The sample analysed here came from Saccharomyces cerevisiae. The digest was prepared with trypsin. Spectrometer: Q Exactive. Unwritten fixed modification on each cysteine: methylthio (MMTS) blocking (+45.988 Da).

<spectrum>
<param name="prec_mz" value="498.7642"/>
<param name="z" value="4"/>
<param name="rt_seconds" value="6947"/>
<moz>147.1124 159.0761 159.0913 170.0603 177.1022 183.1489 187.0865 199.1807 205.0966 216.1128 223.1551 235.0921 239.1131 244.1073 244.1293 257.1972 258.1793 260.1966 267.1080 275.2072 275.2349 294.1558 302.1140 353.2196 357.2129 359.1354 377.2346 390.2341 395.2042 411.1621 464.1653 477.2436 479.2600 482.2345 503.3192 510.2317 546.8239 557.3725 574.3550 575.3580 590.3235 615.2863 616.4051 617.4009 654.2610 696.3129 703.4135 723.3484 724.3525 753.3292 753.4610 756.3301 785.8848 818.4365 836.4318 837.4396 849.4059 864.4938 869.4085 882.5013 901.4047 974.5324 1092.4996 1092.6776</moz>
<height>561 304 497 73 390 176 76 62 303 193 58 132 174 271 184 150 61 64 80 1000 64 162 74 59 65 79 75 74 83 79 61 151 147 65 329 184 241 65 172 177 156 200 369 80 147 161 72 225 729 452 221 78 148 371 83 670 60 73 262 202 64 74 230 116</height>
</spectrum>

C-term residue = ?
The residue is lysine (K).

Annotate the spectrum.
  147.1124 y1
  275.2072 y2
  390.2341 y3
  503.3192 y4
  616.4051 y5
  753.4610 y6
  377.2346 y6²⁺
  882.5013 y7
  546.8239 y9²⁺
  205.0966 b2
  257.1972 y2-H2O
  258.1793 y2-NH3
  864.4938 y7-H2O
  187.0865 b2-H2O
  177.1022 a2
  294.1558 int. HGV
  357.2129 int. IDK
  359.1354 int. GWD
  395.2042 int. THGV
  411.1621 int. DTHG
  477.2436 int. PIEH
  479.2600 int. HIID
  703.4135 int. PIEHII
  159.0913 imm(W)

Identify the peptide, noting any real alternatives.
FGWDTHGVPIEHIIDKK (99%)

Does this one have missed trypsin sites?
The chain stayed uncut after K16, which makes 1.

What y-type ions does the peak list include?
y1, y2, y3, y4, y5, y6, y7 and y9.